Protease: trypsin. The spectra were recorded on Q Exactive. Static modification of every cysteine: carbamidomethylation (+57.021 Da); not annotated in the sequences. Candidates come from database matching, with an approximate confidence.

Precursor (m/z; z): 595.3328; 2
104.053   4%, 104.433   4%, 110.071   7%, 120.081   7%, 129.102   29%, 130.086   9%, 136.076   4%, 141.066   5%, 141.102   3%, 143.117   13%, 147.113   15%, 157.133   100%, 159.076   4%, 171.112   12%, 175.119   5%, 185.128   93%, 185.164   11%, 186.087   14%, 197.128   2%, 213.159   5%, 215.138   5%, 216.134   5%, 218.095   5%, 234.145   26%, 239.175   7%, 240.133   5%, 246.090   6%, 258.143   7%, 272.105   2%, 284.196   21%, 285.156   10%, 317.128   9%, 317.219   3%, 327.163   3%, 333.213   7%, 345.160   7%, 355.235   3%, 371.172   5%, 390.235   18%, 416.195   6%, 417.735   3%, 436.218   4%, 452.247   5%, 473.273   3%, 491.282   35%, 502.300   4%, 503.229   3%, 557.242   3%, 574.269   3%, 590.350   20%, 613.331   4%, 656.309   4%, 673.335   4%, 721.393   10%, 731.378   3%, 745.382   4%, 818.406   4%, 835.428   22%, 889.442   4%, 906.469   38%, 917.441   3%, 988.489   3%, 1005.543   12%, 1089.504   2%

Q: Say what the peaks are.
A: 147.113 y1, 234.145 y2, 333.213 y3, 390.235 y4, 491.282 y5, 590.350 y6, 721.393 y7, 835.428 y8, 906.469 y9, 1005.543 y10, 185.128 b2, 284.196 b3, 355.235 b4, 129.102 y1-18, 130.086 y1-17, 216.134 y2-18, 473.273 y5-18, 818.406 y8-17, 889.442 y9-17, 452.247 b5-17, 157.133 a2, 141.066 int(TG-18), 143.117 int(VA-28), 159.076 int(TG), 171.112 int(VA), 185.164 int(LV-28), 186.087 int(AN), 213.159 int(LV), 218.095 int(NM-28), 240.133 int(VTG-18), 246.090 int(NM), 258.143 int(VTG), 285.156 int(VAN), 317.128 int(ANM), 345.160 int(NMV), 416.195 int(VANM), 104.053 immonium M

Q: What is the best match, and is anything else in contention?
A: {"ALVANMVTGVSK": "very strong, 99%"}

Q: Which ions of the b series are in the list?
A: b2, b3 and b4.

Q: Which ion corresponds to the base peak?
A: What appears at m/z 157.133 is a2, namely the first 2 residues (AL), charge 1+, minus CO.

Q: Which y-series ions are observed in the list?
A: y1, y2, y3, y4, y5, y6, y7, y8, y9 and y10.

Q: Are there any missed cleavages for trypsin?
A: Zero.